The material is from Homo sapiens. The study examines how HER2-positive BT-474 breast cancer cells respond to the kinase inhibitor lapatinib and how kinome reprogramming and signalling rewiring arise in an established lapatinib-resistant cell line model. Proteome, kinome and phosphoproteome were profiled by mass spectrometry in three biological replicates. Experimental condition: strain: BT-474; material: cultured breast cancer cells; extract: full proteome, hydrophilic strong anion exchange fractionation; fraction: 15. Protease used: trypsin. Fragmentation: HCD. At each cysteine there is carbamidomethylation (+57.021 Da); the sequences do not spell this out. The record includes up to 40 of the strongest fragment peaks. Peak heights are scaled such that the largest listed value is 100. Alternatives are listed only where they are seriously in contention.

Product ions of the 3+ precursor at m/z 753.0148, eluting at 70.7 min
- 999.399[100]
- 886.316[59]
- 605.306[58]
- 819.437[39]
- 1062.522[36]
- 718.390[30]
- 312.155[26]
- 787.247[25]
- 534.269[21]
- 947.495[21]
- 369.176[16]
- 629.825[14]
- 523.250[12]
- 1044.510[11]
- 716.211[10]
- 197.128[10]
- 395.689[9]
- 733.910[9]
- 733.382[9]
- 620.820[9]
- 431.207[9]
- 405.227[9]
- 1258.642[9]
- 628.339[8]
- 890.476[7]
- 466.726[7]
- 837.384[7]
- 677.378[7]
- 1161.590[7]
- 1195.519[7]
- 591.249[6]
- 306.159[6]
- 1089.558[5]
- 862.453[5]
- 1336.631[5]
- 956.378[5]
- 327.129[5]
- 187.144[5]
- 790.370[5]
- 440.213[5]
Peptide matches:
- [Carbamyl]-DCMEHAVLPVDGATLAEVMR, probability 99%
PTMs: carbamylation on the N-terminus | Error: -4.9 ppm | Source protein: Clustered mitochondria protein homolog (CLUH, O75153) | Order not shown by the fragments: D1-H5, M19-R20
Fragment matches: 306.159 [y2]; 405.227 [y3]; 534.269 [y4]; 605.306 [y5]; 718.390 [y6]; 819.437 [y7]; 890.476 [y8]; 947.495 [y9]; 1062.522 [y10]; 1161.590 [y11]; 1258.642 [y12]; 629.825 [y12++]; 716.211 [b5]; 787.247 [b6]; 886.316 [b7]; 999.399 [b8]; 1195.519 [b10]; 1044.510 [y10-H2O]; 523.250 [y10-NH3++]; 620.820 [y12-H2O++]; 197.128 [PV internal]; 312.155 [PVD internal]; 369.176 [PVDG internal]; 440.213 [PVDGA internal]